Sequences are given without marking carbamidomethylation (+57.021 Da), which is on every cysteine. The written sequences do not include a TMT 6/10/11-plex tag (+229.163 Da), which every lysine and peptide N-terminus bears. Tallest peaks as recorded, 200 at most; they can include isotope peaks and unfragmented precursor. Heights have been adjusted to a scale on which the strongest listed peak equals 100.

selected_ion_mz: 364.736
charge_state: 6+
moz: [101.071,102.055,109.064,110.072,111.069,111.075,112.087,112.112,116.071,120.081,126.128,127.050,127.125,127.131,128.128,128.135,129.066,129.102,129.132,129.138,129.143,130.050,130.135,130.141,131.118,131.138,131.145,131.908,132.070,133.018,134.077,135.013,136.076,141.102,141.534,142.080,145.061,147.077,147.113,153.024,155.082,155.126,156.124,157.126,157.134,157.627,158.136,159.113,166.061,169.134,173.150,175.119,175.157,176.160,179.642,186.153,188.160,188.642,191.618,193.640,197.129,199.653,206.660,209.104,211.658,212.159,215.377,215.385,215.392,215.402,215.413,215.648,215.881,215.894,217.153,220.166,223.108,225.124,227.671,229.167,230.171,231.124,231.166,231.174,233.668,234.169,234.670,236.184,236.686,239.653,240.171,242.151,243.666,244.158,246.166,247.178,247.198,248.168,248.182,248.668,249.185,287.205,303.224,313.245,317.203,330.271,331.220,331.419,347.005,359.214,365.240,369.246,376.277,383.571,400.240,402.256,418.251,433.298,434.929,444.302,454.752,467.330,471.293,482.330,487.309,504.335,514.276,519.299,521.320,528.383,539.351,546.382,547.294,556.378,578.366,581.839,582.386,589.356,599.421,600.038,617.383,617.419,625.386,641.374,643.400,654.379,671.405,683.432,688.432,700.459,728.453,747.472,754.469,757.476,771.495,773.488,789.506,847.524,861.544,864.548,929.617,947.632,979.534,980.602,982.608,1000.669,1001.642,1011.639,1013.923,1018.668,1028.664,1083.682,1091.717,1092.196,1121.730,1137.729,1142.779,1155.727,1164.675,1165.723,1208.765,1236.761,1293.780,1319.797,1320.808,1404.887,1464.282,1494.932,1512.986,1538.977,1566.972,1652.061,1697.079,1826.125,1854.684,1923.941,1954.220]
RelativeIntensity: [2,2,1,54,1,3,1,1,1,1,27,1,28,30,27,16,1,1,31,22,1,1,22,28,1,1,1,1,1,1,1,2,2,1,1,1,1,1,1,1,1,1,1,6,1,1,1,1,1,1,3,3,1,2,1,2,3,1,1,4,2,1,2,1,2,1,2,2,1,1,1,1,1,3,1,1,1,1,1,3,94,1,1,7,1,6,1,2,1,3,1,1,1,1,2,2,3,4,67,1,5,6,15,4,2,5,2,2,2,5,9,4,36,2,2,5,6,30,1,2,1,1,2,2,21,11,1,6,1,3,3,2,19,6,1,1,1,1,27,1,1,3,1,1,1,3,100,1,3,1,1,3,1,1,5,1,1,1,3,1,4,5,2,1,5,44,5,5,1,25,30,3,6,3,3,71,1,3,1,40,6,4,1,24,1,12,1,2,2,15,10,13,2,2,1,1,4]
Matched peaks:
376.277 → y1 +K
188.642 → y1++
504.335 → y2 +Q
617.419 → y3 +L
1697.079 → y8
317.203 → b1 +S
487.309 → b3 +LG
1566.972 → b8
244.158 → y2-NH3++
1538.977 → a8
1092.196 → parent++
101.071 → Q immonium
120.081 → F immonium
230.171 → whole tag
126.128 → tag reporter
127.125 → tag reporter
127.131 → tag reporter
128.128 → tag reporter
128.135 → tag reporter
129.132 → tag reporter
129.138 → tag reporter
129.143 → tag reporter
130.135 → tag reporter
130.141 → tag reporter
131.138 → tag reporter
131.145 → tag reporter
231.174 → whole tag iso1
Suggested sequence: SLGSKMKFLQK
Probability: 0.90
PTMs: only the fixed ones
Formula: C89[13C]16H179N19[15N]4O23S
Share of listed intensity explained: 34%
Bond coverage: 5 of 10
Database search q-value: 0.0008
Protein's organism: Homo sapiens
Observed mass: 2182.372 Da
Order not shown by the fragments: L2-G3, S4-F8

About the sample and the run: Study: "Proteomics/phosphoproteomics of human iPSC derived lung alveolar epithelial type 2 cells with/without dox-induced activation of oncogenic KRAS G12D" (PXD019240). Sample organism: Homo sapiens. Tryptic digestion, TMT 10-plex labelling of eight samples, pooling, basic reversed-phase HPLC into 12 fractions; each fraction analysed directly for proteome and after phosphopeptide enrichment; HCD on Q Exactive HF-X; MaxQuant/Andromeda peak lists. Recorded for this sample: strain: iPSC line with NKX2-1 GFP and SFTPC tdTomato reporters; material: iPSC-derived alveolar epithelial type 2 cells; genotype: doxycycline-inducible KRAS G12D in AAVS1; extract: whole proteome; tmt mix: doxycycline vs vehicle. Protease: trypsin. Spectra from Q Exactive HF-X. Fragment m/z values are singly charged equivalents where a charge could be assigned, and as recorded otherwise.